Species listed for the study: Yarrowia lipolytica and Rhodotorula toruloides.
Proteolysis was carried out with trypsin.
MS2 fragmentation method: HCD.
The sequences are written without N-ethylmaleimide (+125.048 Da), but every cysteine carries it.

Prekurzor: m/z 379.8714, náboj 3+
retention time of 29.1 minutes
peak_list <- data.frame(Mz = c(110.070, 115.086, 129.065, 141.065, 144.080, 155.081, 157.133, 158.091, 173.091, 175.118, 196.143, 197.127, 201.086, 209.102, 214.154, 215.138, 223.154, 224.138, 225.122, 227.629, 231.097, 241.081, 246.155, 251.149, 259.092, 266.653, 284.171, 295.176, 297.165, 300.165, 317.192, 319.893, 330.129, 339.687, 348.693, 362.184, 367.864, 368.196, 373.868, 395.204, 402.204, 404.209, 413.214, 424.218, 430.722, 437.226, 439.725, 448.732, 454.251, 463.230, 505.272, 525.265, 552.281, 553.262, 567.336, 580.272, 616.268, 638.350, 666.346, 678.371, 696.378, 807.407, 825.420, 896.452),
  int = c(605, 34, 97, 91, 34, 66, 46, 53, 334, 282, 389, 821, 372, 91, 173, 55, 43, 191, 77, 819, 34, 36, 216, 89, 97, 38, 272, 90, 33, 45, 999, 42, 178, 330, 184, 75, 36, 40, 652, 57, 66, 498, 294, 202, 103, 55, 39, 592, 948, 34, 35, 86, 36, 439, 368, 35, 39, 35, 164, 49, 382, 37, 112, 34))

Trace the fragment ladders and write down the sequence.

The neutral mass of the precursor (m/z 379.8714, 3+) is 1136.592 Da.

y ladder (C-terminus first), start = water + proton (19.018):
y1 175.118: +156.100 = R
y2 246.155: +71.037 = A
y3 317.192: +71.037 = A
y4 454.251: +137.059 = H
y5 567.336: +113.085 = L/I
y6 696.378: +129.042 = E
y7 825.420: +129.042 = E
y8 896.452: +71.032 = A
Remainder from the last y ion to MH+: 241.15 = a gap, perhaps L/I + Q

Putting the steps together: {241.15}AEELHAAR. This is not a full sequence. I and L are not distinguished.

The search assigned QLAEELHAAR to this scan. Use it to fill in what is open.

QL accounts for the 241.15 gap (calc. 241.143).
The peptide's calculated mass is 1136.594 Da.

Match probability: 99%
Assignments:
  175.118 y1
  246.155 y2
  317.192 y3
  454.251 y4
  227.629 y4++
  567.336 y5
  284.171 y5++
  696.378 y6
  348.693 y6++
  825.420 y7
  413.214 y7++
  896.452 y8
  448.732 y8++
  505.272 y9++
  158.091 y1-NH3
  300.165 y3-NH3
  437.226 y4-NH3
  678.371 y6-H2O
  339.687 y6-H2O++
  807.407 y7-H2O
  404.209 y7-H2O++
  439.725 y8-H2O++
  224.138 b2-H2O
  225.122 b2-NH3
  295.176 b3-H2O
  424.218 b4-H2O
  553.262 b5-H2O
  666.346 b6-H2O
  402.204 b7-H2O++
  214.154 a2
  373.868 precursor-H2O+++
  173.091 internal AE-CO
  201.086 internal AE
  209.102 internal HA
  223.154 internal LH-CO
  231.097 internal EE-CO
  241.081 internal EE-H2O
  251.149 internal LH
  259.092 internal EE
  330.129 internal AEE
  110.070 immonium H